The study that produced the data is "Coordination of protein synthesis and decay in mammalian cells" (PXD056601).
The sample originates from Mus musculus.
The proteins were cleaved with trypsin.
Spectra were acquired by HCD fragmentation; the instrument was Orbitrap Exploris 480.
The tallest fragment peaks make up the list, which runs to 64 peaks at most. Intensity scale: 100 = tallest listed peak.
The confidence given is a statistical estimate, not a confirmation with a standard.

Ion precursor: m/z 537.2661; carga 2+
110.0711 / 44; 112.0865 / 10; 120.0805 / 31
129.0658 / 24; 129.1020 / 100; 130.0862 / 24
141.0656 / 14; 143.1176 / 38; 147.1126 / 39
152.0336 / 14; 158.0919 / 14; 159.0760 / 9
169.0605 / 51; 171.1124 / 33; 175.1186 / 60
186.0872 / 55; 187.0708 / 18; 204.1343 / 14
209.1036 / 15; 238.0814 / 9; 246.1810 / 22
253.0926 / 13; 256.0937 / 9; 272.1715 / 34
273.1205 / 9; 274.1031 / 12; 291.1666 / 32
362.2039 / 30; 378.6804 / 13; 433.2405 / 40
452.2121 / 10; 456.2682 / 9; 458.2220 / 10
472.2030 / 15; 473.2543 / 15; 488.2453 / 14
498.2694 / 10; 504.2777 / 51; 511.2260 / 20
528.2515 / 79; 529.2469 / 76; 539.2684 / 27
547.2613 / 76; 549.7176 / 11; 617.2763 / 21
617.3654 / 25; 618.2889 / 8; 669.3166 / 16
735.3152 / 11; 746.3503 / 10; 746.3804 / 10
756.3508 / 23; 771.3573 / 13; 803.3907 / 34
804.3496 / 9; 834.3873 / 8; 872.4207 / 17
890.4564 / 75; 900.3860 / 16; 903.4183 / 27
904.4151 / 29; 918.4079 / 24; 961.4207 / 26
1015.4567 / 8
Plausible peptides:
#1 AVFSGHYHR - confident
Modified residues: none; Matched intensity: 21%; Cleavages seen: 4 of 8; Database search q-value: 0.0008; From protein: Serine/threonine-protein phosphatase CPPED1 (Cpped1, Q8BFS6); Residues: 241-249; Protein's organism: Mus musculus; Measured neutral mass: 1072.518 Da; Residues the ladder does not order: A1-V2, G5-H8
Annotation: y1 at 175.1186; y5 at 669.3166; y6 at 756.3508; y6^2 at 378.6804; y7 at 903.4183; y7^2 at 452.2121; b2 at 171.1124; y1-NH3 at 158.0919; a2 at 143.1176; immonium H at 110.0711; immonium R-NH3 at 112.0865; immonium F at 120.0805; y7 M+1 at 904.4151